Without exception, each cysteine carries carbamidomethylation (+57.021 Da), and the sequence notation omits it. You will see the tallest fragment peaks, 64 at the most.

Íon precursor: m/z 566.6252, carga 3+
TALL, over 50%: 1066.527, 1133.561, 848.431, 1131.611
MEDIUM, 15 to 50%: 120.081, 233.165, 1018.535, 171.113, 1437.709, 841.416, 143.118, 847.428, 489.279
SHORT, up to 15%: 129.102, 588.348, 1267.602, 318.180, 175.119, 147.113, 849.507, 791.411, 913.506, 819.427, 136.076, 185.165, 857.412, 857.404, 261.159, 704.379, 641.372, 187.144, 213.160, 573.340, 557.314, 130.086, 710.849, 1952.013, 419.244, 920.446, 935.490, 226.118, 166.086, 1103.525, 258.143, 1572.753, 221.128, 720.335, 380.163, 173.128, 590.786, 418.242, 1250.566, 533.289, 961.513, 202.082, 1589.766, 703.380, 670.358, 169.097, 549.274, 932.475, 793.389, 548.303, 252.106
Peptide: LFGLSNPQGNHGESIK (99%)
PTMs: none; Molecular formula: C74H116N22O24; Error: +0.3 ppm; Matched intensity: 35%; Bond coverage: 9 of 15; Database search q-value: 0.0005; Protein match: Mannosyl-oligosaccharide glucosidase (SMACR_02453, A0A8S8ZVH8); Organism: Sordaria macrospora; Stretches of unproven order: L1-F2, P7-Q8, G9-N10, G12-I15
Fragment annotation: imm(F) at 120.081; y1-H2O at 129.102; y1-NH3 at 130.086; y1 at 147.113; a2 at 233.165; y5-H2O^2 at 258.143; b2 at 261.159; b3 at 318.180; y5 at 533.289; y11^2 at 590.786; y6 at 670.358; y14-NH3^2 at 710.849; y8 at 841.416; y10 at 1066.527; y12-NH3 at 1250.566; y12 at 1267.602; y14 at 1437.709

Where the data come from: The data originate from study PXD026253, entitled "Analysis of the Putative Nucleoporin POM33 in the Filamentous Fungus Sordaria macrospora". Sample: Sordaria macrospora. Mycelium grown 3 d in liquid BMM; anti-TagRFP-T immunoprecipitation on Protein G Dynabeads; SDS-PAGE, lanes cut into 4 pieces, tryptic in-gel digestion, C18 StageTips; nanoLC C18 94 min gradient, Q Exactive HF, top10 HCD DDA; MaxQuant LFQ. The sample: material: mycelium; medium: biomalt maize medium (BMM), liquid; time: 3 days growth; extract: anti-TagRFP-T pulldown, in-gel tryptic digest. Enzyme: trypsin. Data acquired on Q Exactive HF. Fragment m/z values are singly charged equivalents where a charge could be assigned, and as recorded otherwise.